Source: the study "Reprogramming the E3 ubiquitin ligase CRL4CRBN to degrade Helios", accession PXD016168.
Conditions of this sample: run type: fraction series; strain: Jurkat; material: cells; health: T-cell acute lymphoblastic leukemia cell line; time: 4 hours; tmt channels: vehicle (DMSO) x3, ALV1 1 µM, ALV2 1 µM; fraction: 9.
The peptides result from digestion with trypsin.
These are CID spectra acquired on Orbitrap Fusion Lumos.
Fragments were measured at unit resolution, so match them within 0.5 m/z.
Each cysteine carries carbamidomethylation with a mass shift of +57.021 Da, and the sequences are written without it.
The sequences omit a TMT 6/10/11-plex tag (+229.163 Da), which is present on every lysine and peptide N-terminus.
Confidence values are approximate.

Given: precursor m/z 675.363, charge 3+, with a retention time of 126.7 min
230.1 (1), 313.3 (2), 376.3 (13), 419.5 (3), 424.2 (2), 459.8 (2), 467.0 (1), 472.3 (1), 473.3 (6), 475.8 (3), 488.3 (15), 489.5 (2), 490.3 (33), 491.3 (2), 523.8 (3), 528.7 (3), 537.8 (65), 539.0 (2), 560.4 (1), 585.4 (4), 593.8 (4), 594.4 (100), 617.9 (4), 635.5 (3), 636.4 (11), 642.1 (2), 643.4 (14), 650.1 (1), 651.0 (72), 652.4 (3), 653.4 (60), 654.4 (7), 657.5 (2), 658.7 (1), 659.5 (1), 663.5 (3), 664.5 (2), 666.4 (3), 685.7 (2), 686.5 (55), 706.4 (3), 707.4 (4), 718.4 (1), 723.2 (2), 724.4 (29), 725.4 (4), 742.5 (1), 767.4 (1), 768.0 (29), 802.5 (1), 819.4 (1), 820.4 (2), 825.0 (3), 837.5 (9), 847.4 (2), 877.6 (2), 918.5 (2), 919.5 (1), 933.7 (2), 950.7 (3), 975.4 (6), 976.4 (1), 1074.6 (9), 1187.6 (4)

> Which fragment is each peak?
b9^2 = 594.4 | b10^2 = 651.0 | b8^2 = 537.8 | y3 = 653.4 | b11^2 = 686.5 | y2 = 490.3 | y4 = 724.4 | b12^2 = 768.0 | b7^2 = 488.3 | y1 = 376.3 | y3-NH3 = 636.4 | y5 = 837.5 | b8 = 1074.6 | y3+i = 654.4 | b7 = 975.4 | y2-NH3 = 473.3 | y4+i = 725.4 | y4-NH3 = 707.4 | b9-H2O^2 = 585.4 | b9 = 1187.6 | y4-H2O = 706.4 | y3-H2O = 635.5 | y6 = 950.7 | b13^2 = 825.0 | y6^2 = 475.8 | b8-H2O^2 = 528.7 | y5^2 = 419.5 | y5-NH3 = 820.4 | y2+i = 491.3 | b5 = 847.4 | b6 = 918.5 | b4 = 718.4 | b7+i = 976.4 | b6+i = 919.5

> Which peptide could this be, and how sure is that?
CCPAEAGVLLAYNK
Estimated confidence: 99%
Other candidates: -

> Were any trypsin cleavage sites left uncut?
Count: 0.

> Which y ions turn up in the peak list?
y1, y2, y3, y4, y5 and y6.

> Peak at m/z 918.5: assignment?
m/z 918.5 is due to b6, that is, the first 6 residues (CCPAEA), charge 1+.